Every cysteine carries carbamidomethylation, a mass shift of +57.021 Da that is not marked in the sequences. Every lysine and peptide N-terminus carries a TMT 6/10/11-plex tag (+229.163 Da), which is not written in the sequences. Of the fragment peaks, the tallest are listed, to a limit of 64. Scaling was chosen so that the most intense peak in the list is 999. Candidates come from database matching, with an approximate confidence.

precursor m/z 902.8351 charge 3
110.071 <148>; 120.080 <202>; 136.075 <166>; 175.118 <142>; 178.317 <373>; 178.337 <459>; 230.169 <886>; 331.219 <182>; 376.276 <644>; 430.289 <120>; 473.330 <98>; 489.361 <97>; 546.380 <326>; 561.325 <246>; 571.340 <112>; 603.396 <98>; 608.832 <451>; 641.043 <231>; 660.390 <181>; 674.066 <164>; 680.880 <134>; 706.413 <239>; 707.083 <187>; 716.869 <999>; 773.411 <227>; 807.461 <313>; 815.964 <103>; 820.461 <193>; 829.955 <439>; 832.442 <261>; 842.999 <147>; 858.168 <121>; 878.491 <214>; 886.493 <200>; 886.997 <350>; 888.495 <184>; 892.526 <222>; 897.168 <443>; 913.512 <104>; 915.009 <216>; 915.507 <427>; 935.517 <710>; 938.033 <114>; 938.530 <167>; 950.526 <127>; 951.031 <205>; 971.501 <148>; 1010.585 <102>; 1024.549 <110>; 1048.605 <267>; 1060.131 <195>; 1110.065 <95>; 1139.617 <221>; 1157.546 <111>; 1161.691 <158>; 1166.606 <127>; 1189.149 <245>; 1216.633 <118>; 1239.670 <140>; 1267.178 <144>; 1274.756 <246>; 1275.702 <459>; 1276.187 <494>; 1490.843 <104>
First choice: TVMVGDRLDTDILLGATCGLK
ID confidence: high
Modifications: only the fixed ones; Backbone bonds with an ion: 16 of 20; Source protein: Glycerol-3-phosphate phosphatase (PGP, A6NDG6); Protein positions: 255-275; Neutral mass: 2705.483 Da; Order not fixed by the main ion series: G5-D6, R7-D9, T10-D11
Peak assignments: 716.869 [b11++], 230.169 [intact tag], 935.517 [y7+], 376.276 [y1+], 608.832 [b9++], 897.168 [parent-NH3+++], 829.955 [b13++], 915.507 [b15++ 13C], 886.997 [b14++ 13C], 546.380 [y3+], 807.461 [y5+], 1048.605 [y8+], 832.442 [b6+], 1274.756 [y10+], 561.325 [b3+], 706.413 [y4+], 773.411 [b12++], 915.009 [b15++], 878.491 [y6+], 951.031 [b16++ 13C], 886.493 [b14++], 331.219 [b1+], 660.390 [b4+], 938.530 [y15++ 13C], 1161.691 [y9+], 950.526 [b16++], 430.289 [b2+], 938.033 [y15++], 1490.843 [y12+], 489.361 [y2+]

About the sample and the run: Source organism: Homo sapiens. Protease: trypsin. Acquisition details: instrument Orbitrap Fusion Lumos, fragmentation HCD.